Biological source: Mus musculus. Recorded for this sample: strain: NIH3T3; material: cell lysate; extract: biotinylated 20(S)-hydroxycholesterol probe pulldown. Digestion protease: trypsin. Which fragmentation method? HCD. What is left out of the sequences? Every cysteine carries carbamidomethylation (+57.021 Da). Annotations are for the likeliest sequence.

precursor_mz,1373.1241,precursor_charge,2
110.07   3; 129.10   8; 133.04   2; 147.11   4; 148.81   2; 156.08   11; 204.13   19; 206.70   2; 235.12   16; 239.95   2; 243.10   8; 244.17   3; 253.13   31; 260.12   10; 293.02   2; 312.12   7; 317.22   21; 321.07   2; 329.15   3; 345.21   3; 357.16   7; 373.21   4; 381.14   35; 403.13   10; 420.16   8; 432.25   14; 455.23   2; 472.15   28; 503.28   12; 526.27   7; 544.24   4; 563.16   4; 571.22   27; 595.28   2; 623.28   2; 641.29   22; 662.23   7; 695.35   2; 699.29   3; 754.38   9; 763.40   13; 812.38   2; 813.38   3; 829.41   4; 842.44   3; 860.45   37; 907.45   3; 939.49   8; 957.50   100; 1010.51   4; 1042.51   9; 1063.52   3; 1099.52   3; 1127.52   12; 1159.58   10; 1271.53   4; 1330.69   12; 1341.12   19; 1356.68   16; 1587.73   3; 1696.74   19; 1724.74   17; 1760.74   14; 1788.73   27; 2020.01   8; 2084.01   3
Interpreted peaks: 147.11 [y1], 204.13 [y2], 317.22 [y3], 432.25 [y4], 503.28 [y5], 763.40 [y7], 860.45 [y8], 957.50 [y9], 2084.01 [y18], 1042.51 [y18++], 243.10 [b2], 403.13 [b3], 563.16 [b4], 662.23 [b5], 1271.53 [b10], 1788.73 [b14], 129.10 [y1-H2O], 842.44 [y8-H2O], 939.49 [y9-H2O], 2020.01 [y18-CH4SO], 1010.51 [y18-CH4SO++], 1724.74 [b14-CH4SO], 1760.74 [a14], 1341.12 [p-CH4SO++], 321.07 [int(CC)], 357.16 [int(CVP)], 455.23 [int(PPPY)], 526.27 [int(PPPYA)], 544.24 [int(PPYAD)], 641.29 [int(PPPYAD)], 133.04 [imm C(cam)]
Sequence: [Acetyl]-AECCVPVCPRPM[Oxidation]CIPPPYADLGK
Estimated confidence: very high
Cleavages seen: 13 of 22 | Protein: Non-selective voltage-gated ion channel VDAC2 (Vdac2, Q60930) | Species: Mus musculus